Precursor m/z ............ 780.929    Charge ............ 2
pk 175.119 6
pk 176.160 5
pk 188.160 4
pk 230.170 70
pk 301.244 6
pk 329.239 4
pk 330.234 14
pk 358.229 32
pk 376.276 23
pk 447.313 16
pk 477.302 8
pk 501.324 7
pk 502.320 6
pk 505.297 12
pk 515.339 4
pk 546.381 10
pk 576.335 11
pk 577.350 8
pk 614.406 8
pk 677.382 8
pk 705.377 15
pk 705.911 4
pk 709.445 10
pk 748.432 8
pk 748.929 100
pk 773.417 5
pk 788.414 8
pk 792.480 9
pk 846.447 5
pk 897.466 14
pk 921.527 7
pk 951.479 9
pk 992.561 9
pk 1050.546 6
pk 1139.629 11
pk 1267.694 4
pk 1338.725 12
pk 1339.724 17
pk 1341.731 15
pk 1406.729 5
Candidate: (+229.16)-QFAEM(+15.99)YVAK(+229.16) - firm
Modifications: a TMT 6/10/11-plex tag on the N-terminus, oxidation on M5 and a TMT 6/10/11-plex tag on K9 | Molecular formula: C66[13C]8H115N13[15N]2O19S | Explained intensity: 73% | Protein match: Elongation factor 2 (Eef2, P05197) | Residues: 227-235 | Protein's organism: Rattus norvegicus | Observed mass: 1559.843 Da
Marked peaks: 376.276: y1; 447.313: y2; 546.381: y3; 709.445: y4; 358.229: b1; 505.297: b2; 576.335: b3; 705.377: b4; 792.480: y5-CH4SO; 921.527: y6-CH4SO; 992.561: y7-CH4SO; 1139.629: y8-CH4SO; 788.414: b5-CH4SO; 951.479: b6-CH4SO; 1050.546: b7-CH4SO; 330.234: a1; 477.302: a2; 677.382: a4; 748.929: precursor-CH4SO++; 230.170: cleaved tag

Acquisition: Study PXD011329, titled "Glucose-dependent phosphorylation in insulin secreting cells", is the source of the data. Sample from Rattus norvegicus. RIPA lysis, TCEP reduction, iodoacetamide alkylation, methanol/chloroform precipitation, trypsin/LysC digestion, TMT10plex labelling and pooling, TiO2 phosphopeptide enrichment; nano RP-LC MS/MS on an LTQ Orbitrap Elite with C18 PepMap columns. Conditions of this sample: strain: INS-1E; material: cell lysate; medium: Krebs-Ringer bicarbonate HEPES buffer; multiplexed conditions: high glucose 16.7 mM and low glucose 2.5 mM at 5, 30 and 60 min. The proteins were cleaved with trypsin. The experiment used LTQ Orbitrap Elite as its mass spectrometer.